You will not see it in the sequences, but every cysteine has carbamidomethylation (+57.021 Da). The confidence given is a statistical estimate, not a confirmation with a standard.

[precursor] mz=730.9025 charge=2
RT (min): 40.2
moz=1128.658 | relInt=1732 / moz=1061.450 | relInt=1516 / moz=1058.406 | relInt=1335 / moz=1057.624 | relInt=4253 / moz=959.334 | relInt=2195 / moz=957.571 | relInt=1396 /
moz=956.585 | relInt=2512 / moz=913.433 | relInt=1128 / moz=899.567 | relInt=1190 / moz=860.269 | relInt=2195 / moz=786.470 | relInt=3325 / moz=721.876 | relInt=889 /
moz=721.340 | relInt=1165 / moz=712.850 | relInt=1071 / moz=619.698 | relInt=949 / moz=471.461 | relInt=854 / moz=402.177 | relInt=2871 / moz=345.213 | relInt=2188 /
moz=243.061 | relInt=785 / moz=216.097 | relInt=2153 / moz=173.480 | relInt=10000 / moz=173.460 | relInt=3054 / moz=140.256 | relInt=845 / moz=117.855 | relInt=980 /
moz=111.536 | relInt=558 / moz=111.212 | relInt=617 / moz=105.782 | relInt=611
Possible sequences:
1. SGTSATGLSLQLPTK (probable, 90%)
Mods: none; Formula: C62H109N17O23; Error: +1.5 ppm; Bond coverage: 6 of 14; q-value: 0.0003; Taxon: Schizosaccharomyces japonicus; Measured neutral mass: 1459.790 Da; Order not shown by the fragments: S1-S4, S9-L12, P13-K15
Identified fragments: y3 = 345.213, y7 = 786.470, y8 = 899.567, y9 = 956.585, y10 = 1057.624, y11 = 1128.658

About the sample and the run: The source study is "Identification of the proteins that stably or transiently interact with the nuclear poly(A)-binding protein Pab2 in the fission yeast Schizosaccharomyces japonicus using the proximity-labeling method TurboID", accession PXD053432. The sample was taken from Schizosaccharomyces japonicus. The sample: material: vegetative cells; genotype: Pab2-TurboID fusion; treatment: bait: Pab2-TurboID proximity labeling; extract: streptavidin enrichment of biotinylated proteins. Proteins were digested with trypsin. Fragmentation: HCD; instrument: Orbitrap Fusion.